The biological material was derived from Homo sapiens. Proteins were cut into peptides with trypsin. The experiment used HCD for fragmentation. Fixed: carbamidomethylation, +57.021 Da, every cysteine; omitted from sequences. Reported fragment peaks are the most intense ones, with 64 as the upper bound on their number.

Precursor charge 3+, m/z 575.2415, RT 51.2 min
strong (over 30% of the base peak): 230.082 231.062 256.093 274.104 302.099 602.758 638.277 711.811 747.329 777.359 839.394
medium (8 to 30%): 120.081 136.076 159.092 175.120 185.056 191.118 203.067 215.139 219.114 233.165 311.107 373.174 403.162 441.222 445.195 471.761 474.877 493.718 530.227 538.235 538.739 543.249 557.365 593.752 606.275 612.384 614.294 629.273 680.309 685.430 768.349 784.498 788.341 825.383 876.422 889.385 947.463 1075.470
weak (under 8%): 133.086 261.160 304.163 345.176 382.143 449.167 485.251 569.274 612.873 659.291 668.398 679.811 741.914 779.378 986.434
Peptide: DDAFAEWTEM(ox)AHER
P(correct): 99%
PTMs: oxidation on M10 | Chemical formula: C73H102N20O27S | Error: +4.8 ppm | Intensity explained: 57% | Precursor neutral mass: 1722.703 Da
What each peak is:
y1+ +R 175.120
y2+ +E 304.163
y3+ +H 441.222
y5+ +M(ox)A 659.291
y6+ +E 788.341
y7+ +T 889.385
y7++ 445.195
y8+ +W 1075.470
y8++ 538.235
y9++ +E 602.758
y10++ +A 638.277
y11++ +F 711.811
y11+++ 474.877
y12++ +A 747.329
b2+ +DD 231.062
b3+ +A 302.099
b4+ +F 449.167
y7-CH4SO+ 825.383
y9-H2O++ 593.752
y10-CH4SO++ 606.275
y10-H2O++ 629.273
y11-CH4SO++ 679.811
a2+ 203.067
a3+ 274.104
internal-AF-CO 191.118
internal-AF 219.114
imm. F 120.081
imm. W 159.092
y8++ 13C 538.739
y11-CH4SO++ 13C 680.309